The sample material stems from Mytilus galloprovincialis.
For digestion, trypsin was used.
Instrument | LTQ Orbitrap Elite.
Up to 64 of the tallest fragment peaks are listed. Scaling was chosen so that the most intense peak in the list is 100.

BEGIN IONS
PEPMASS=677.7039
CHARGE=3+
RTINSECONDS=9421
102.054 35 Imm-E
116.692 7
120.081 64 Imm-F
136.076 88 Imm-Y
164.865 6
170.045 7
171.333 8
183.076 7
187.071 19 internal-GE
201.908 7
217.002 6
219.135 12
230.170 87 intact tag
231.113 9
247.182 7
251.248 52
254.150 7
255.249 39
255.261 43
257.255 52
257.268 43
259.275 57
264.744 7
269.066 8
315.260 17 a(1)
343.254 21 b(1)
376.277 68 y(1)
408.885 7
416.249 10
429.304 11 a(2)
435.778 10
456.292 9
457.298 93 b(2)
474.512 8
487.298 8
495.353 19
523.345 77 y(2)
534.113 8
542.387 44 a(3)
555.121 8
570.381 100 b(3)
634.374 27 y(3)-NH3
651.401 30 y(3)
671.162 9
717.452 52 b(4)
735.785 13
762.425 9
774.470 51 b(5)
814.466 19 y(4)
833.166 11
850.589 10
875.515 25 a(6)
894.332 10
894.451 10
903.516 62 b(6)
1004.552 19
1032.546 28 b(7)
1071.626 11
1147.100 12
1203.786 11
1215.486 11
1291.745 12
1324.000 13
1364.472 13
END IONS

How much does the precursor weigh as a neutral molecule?
2030.090 Da, the result of (m/z minus 1.00728) times 3.

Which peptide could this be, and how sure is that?
(+229.16)-LNIFGEEANYQFK(+229.16) (very strong)

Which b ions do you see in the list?
b1, b2, b3, b4, b5, b6 and b7.

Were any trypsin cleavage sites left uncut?
The peptide contains none.